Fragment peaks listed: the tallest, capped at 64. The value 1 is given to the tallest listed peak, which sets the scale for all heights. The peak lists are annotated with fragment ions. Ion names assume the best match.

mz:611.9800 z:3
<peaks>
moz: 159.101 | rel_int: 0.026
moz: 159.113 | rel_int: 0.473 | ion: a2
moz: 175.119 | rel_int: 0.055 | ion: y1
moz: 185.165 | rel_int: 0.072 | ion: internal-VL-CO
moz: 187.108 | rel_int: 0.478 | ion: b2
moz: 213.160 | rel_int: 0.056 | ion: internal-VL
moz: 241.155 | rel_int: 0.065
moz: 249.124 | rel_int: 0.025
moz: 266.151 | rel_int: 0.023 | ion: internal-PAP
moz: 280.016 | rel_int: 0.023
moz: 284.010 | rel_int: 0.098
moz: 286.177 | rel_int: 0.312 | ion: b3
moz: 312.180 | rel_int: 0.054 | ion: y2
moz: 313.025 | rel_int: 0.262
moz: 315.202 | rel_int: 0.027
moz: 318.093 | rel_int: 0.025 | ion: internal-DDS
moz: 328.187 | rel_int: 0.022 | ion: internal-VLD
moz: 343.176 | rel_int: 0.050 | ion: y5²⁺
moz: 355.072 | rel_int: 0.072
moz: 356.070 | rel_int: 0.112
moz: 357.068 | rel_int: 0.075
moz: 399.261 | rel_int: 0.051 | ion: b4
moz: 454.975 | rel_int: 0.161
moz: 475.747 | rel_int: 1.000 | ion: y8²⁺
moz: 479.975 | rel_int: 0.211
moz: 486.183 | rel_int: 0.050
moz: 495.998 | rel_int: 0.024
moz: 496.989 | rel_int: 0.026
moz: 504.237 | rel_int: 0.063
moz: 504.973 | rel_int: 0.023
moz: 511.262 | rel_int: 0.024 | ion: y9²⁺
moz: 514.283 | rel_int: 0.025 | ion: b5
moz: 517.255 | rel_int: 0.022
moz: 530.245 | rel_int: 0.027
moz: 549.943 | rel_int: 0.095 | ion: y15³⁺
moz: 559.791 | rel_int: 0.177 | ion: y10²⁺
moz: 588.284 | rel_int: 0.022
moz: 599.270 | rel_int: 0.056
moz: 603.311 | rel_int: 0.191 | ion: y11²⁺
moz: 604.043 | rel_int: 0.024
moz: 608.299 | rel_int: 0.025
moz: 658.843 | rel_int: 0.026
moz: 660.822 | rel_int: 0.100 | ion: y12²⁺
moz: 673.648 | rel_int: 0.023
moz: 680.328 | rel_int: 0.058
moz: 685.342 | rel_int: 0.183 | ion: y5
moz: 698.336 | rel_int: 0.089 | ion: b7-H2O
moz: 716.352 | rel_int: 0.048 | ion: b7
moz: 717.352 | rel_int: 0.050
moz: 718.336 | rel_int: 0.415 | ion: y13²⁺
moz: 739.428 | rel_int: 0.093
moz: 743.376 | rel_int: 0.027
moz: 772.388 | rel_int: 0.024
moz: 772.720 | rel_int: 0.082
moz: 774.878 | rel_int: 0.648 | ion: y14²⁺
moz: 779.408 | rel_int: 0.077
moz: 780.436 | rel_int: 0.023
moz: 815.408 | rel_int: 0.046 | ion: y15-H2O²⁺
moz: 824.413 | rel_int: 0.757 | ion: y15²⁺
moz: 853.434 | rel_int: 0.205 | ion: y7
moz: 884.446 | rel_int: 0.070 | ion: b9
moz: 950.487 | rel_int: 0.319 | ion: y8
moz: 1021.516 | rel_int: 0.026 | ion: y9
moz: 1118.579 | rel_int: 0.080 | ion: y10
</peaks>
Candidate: SVVLDDSPAPPAPFEHR - 90%
Mods: none; Calculated mass: 1832.9057 Da; Precursor error: +6.8 ppm; Matched intensity: 76%; Backbone bonds with an ion: 12 of 16; From protein: Myosin light chain kinase 3 (MYLK3, Q32MK0); Residues: 484-500; Protein's organism: Homo sapiens; Neutral mass: 1832.918 Da

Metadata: Organism of origin: Homo sapiens. Precursors were fragmented using HCD.